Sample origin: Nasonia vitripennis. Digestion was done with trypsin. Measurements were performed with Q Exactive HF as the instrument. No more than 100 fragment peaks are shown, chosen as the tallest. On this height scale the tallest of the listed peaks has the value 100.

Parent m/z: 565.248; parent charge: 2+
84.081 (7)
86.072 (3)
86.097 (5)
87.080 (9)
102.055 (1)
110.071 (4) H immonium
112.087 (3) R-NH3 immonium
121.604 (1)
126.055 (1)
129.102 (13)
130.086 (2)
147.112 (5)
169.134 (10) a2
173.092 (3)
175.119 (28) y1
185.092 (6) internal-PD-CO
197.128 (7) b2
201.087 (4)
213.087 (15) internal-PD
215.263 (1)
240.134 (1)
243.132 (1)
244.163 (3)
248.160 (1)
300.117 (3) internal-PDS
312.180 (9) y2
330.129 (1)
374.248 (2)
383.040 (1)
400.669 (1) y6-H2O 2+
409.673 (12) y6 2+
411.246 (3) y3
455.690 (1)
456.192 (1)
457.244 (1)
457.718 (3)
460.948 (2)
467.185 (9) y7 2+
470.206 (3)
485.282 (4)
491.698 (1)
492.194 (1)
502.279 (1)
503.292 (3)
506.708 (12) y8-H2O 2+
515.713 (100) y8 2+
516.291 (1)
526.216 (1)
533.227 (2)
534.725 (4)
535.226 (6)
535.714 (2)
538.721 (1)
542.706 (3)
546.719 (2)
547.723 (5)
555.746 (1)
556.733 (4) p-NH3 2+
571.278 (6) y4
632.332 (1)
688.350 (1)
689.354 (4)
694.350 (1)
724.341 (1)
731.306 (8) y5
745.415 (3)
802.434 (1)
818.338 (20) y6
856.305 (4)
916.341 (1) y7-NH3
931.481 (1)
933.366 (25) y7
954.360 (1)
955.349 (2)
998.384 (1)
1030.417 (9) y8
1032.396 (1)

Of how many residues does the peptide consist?
It has 9 residues.

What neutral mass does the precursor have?
Applying (m/z − 1.00728) × 2 yields 1128.481 Da.

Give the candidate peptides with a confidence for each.
VPDSC[Carbamidomethyl]C[Carbamidomethyl]VHR (confident)